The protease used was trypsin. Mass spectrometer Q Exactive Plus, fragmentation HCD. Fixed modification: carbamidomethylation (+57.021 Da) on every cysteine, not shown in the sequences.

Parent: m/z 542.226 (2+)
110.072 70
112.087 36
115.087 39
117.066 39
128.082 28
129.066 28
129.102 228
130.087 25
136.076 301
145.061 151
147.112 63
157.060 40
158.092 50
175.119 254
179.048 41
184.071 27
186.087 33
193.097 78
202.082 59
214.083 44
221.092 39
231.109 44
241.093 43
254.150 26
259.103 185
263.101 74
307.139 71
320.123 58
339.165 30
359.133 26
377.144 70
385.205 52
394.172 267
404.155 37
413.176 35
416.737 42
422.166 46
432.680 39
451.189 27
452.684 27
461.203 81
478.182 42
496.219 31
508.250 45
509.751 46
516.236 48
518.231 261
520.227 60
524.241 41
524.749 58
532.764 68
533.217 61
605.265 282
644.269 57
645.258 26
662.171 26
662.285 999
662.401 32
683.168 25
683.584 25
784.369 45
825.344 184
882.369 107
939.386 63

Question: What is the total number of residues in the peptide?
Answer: Residues: 13.

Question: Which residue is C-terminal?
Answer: Arginine, written R.

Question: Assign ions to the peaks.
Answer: 175.119 y1 +R, 461.203 y5, 518.231 y6 +G, 605.265 y7 +S, 662.285 y8 +G, 825.344 y9 +Y, 413.176 y9++, 882.369 y10 +G, 939.386 y11 +G, 145.061 b2 +SG, 202.082 b3 +G, 259.103 b4 +G, 422.166 b5 +Y, 158.092 y1-NH3, 644.269 y8-H2O, 645.258 y8-NH3, 432.680 y10-H2O++, 184.071 b3-H2O, 241.093 b4-H2O, 404.155 b5-H2O, 117.066 a2, 231.109 a4, 394.172 a5, 533.217 parent-H2O++, 193.097 internal GY-CO, 221.092 internal GY, 112.087 imm. R-NH3, 136.076 imm. Y

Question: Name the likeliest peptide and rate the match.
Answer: SGGGYGSGGGGDR
Confidence in the match: 99%

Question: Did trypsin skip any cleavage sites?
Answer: Missed sites: 0.

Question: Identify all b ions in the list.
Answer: b2, b3, b4 and b5.